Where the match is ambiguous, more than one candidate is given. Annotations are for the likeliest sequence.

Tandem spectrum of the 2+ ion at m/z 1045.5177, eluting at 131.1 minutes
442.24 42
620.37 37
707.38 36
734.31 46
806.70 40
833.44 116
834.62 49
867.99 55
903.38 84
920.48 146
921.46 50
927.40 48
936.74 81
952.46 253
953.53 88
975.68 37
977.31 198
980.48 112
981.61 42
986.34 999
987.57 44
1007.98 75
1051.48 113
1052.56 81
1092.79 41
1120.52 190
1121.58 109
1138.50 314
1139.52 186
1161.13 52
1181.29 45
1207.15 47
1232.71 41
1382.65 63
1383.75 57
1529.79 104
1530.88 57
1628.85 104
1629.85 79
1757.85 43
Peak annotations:
952.46 → y8
980.48 → b8
1051.48 → b9
1138.50 → b10
1382.65 → b12
1529.79 → b13
1628.85 → b14
1757.85 → b15
936.74 → b16(2+)
986.34 → b17(2+)
1120.52 → b10-H2O
953.53 → y8 isotope
981.61 → b8 isotope
1052.56 → b9 isotope
1121.58 → b10-H2O isotope
1139.52 → b10 isotope
1383.75 → b12 isotope
1530.88 → b13 isotope
1629.85 → b14 isotope
Sequence: DVELIC(+57.02)HIASPFFVENVT
Confidence: high
Theoretical neutral mass: 2089.0190 Da
Precursor mass error: +0.9 ppm
Intensity explained: 70%
Cleavages seen: 9 of 17
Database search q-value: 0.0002
Source protein: Putative uncharacterized oxidoreductase C513.07 (SPAC513.07, Q9UT59)
Organism: Schizosaccharomyces pombe
Neutral mass: 2089.021 Da
Order not shown by the fragments: D1-I8, P11-F12

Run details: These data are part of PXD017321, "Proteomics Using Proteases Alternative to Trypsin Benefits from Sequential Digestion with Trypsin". In terms of species, the sample is from Schizosaccharomyces pombe OY26. Fragmentation was carried out by CID, with LTQ Orbitrap Elite as the instrument. Fragment masses are of low resolution, good to about 0.5 m/z.